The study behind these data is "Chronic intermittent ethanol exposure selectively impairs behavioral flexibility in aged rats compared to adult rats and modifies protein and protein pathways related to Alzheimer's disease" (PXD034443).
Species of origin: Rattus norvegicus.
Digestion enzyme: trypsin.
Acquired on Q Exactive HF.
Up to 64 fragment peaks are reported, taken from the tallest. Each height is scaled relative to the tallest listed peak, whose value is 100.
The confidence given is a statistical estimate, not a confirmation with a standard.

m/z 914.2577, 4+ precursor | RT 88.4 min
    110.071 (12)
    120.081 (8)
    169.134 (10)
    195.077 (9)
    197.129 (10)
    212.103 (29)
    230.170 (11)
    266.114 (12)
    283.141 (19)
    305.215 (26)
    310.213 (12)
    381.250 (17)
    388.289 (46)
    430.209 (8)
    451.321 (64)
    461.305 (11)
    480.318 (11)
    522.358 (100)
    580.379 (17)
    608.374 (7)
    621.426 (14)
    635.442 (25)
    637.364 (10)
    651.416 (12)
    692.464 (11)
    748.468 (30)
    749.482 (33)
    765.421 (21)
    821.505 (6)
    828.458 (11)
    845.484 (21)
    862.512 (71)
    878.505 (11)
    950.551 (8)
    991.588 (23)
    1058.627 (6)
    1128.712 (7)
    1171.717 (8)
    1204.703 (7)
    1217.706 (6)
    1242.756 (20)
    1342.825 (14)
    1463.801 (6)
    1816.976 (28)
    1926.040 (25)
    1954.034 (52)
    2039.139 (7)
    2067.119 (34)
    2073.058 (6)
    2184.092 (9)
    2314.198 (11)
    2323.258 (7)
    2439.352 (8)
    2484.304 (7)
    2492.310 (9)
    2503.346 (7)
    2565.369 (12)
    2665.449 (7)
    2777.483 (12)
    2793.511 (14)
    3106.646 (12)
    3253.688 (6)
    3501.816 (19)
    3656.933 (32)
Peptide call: NPAFK(+304.21)PVLAVIQAGDDHLMQNVNQNLAK(+304.21)
P(correct): 99%
Monoisotopic mass: 3653.0009 Da; Explained intensity: 56%; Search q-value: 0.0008; Taxon: Rattus norvegicus; Precursor neutral mass: 3653.002 Da; Order not shown by the fragments: N1-P2, P6-V7, V10-L18, M19-Q20, N21-V22
Annotated peaks:
m/z 451.321: y1
m/z 522.358: y2
m/z 635.442: y3
m/z 749.482: y4
m/z 991.588: y6
m/z 1204.703: y8
m/z 1463.801: y10
m/z 212.103: b2
m/z 283.141: b3
m/z 430.209: b4
m/z 862.512: b5
m/z 1058.627: b7
m/z 1171.717: b8
m/z 1242.756: b9
m/z 2777.483: b23
m/z 195.077: b2-NH3
m/z 266.114: b3-NH3
m/z 845.484: b5-NH3
m/z 169.134: int(PV-CO)
m/z 197.129: int(PV)
m/z 310.213: int(PVL)
m/z 381.250: int(PVLA)
m/z 480.318: int(PVLAV)
m/z 580.379: int(FK(+304.21))
m/z 651.416: int(AFK(+304.21))
m/z 748.468: int(PAFK(+304.21))
m/z 110.071: imm. H
m/z 120.081: imm. F
m/z 305.215: tag ion